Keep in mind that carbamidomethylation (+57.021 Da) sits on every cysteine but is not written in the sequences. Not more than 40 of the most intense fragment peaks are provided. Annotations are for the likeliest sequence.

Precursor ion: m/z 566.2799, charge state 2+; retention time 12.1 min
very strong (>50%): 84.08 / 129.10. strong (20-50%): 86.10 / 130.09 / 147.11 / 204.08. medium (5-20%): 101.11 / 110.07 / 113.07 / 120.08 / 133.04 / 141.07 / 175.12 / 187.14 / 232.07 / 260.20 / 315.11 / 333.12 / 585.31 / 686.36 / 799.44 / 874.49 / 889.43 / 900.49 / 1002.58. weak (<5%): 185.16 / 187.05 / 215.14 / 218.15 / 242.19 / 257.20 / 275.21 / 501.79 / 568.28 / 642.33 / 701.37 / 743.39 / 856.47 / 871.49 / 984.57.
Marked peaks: immonium L/I 86.10, a_1 133.04, y_1 175.12, a_2 204.08, b_2 232.07, b_3-H2O 315.11, b_3 333.12, y_5-NH3 568.28, y_5 585.31, y_6 686.36, y_7 799.44, y_8 900.49
Plausible peptides:
1. CATITPNAQR (0.99)
Mods: only the fixed ones | Theoretical neutral mass: 1130.5502 Da | Error: -4.4 ppm | Bond coverage: 5 of 9 | From protein: Isocitrate dehydrogenase [NADP] (Cthe_0285, A3DC45) | Taxon: Acetivibrio thermocellus | Measured neutral mass: 1130.545 Da | Order not shown by the fragments: C1-A2, P6-Q9
Likely also present: KKGTLEDVIK, charge 2, m/z 565.84; its peaks: y_1 147.11, b_2 257.20, y_2 260.20, b_8 871.49, y_8 874.49, b_9 984.57, y_9 1002.58

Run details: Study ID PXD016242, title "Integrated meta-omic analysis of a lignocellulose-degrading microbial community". Conditions of this sample: organism: SEM1b microbial consortium (Ruminiclostridium thermocellum, Coprothermobacter proteolyticus, Methanothermobacter thermautotrophicus and others); material: cells from culture; medium: spruce cellulose medium; time: 18 h. Digestion of the proteins employed trypsin. Mass spectrometer: Q Exactive. Fragmentation method: HCD.